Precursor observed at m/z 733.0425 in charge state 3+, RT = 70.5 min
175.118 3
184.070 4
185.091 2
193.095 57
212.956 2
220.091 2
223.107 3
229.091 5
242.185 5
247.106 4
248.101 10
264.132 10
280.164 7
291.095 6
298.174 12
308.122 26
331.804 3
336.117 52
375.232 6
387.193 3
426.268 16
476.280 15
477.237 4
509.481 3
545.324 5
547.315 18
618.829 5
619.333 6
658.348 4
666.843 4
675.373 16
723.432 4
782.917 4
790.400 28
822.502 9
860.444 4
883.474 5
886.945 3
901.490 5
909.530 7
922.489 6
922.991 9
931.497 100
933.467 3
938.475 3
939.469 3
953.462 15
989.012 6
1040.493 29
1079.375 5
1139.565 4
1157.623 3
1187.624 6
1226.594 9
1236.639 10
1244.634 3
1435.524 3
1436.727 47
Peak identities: y1 175.118, y3 375.232, y4 476.280, y5 547.315, y6 675.373, y7 790.400, y8 953.462, y8²⁺ 477.237, y9 1040.493, y10 1139.565, y11 1226.594, y13 1436.727, y14²⁺ 782.917, y17²⁺ 931.497, y18²⁺ 989.012, b2 336.117, b11 1244.634, y6-NH3 658.348, y7-NH3²⁺ 387.193, y17-H2O²⁺ 922.489, y17-NH3²⁺ 922.991, a1 193.095, a2 308.122, internal-PS 185.091, internal-LK 242.185, internal-PSL-H2O 280.164, internal-PSL 298.174, internal-PSLK 426.268
Peptide candidates:
  (+57.02)-YDPSLKPLSVSYDQATSLR | 0.90
Modifications: carbamidomethylation on the N-terminus
Chemical formula: C97H153N25O33
Calculated mass: 2196.1063 Da
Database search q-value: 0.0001
Measured neutral mass: 2196.106 Da
Stretches of unproven order: P3-L5, P7-L8, S17-L18

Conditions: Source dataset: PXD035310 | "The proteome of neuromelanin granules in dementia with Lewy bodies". The biological material was derived from Homo sapiens. Digest: trypsin. The fragmentation method was HCD, and the measurements were made on Orbitrap Fusion Lumos.